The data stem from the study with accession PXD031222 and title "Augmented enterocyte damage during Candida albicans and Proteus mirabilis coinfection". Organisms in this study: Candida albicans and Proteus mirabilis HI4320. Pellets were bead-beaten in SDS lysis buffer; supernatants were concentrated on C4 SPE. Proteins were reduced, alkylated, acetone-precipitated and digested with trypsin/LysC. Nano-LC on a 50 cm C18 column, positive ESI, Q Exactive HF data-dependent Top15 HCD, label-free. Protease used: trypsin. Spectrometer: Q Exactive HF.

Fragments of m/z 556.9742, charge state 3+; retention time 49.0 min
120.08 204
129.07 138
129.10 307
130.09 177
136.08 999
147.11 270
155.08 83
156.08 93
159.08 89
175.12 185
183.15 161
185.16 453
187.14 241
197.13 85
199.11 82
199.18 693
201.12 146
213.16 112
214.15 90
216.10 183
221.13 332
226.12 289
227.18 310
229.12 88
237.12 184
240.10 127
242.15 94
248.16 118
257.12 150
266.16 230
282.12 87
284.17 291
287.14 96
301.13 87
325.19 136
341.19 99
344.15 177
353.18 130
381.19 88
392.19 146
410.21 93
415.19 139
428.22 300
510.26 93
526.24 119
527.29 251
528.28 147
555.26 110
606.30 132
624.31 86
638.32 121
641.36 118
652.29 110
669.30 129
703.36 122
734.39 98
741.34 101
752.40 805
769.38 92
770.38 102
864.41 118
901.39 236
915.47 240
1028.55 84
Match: LLASQQIYPQVSGHK - near certain
Error: +0.8 ppm; Intensity explained: 60%; Source protein: Cell division protein ZapD (zapD, B4F0Z5); Protein's organism: Proteus mirabilis; Residues whose order the peaks leave open: A3-Q6, P9-Q10
Assigned peaks:
y1-H2O	129.10
y1-NH3	130.09
imm. Y	136.08
y1	147.11
internal AS	159.08
a2	199.18
internal QI-CO	214.15
internal SQ	216.10
internal PQ	226.12
b2	227.18
internal QI	242.15
internal QQ	257.12
y2-H2O	266.16
internal SGH	282.12
y2	284.17
internal ASQ	287.14
internal PQV	325.19
y3	341.19
internal SQQ	344.15
internal VSGH	381.19
y4-H2O	410.21
internal ASQQ	415.19
y4	428.22
y5	527.29
internal PQVSGH	606.30
y6-NH3	638.32
b6	641.36
y7-H2O	734.39
y7	752.40
y8	915.47
y9	1028.55